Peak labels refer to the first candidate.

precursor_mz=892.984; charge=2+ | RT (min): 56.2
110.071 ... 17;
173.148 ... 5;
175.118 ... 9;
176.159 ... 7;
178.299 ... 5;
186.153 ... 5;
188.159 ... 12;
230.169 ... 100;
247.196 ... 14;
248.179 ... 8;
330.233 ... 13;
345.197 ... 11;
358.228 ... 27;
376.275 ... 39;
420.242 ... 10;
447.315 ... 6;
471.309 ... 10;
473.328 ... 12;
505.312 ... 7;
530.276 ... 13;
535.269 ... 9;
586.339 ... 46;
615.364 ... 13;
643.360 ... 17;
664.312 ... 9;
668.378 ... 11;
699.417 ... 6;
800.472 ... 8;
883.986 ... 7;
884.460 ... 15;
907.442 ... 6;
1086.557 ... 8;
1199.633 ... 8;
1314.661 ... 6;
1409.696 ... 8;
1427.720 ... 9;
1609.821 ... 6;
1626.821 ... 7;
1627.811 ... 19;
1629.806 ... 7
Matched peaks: 230.169 whole tag, 586.339 b3, 376.275 y1, 358.228 b1, 884.460 y5, 330.233 a1, 668.378 y3, 471.309 b2, 535.269 y7-NH3(2+), 1427.720 y10, 1199.633 y8, 1086.557 y7, 800.472 b5, 1409.696 b10, 505.312 y2, 883.986 precursor-H2O(2+), 1314.661 y9, 699.417 b4
Peptide call: (+229.16)-QLDITTSEYEK(+229.16) [very high]
Modifications: a TMT 6/10/11-plex tag on the N-terminus and a TMT 6/10/11-plex tag on K11
Calculated mass: 1783.9609 Da
Explained intensity: 61%
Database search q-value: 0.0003
Taxon: Mus musculus
Precursor neutral mass: 1783.953 Da

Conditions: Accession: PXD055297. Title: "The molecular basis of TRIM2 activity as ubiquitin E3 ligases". Species listed for the study: Homo sapiens and Mus musculus. Recorded for this sample: method: TMT isobaric labelling, high pH reversed-phase fractionation, nanoLC-MS/MS DDA; fraction: fraction 10. Digestion: trypsin. MS2 fragmentation method: HCD.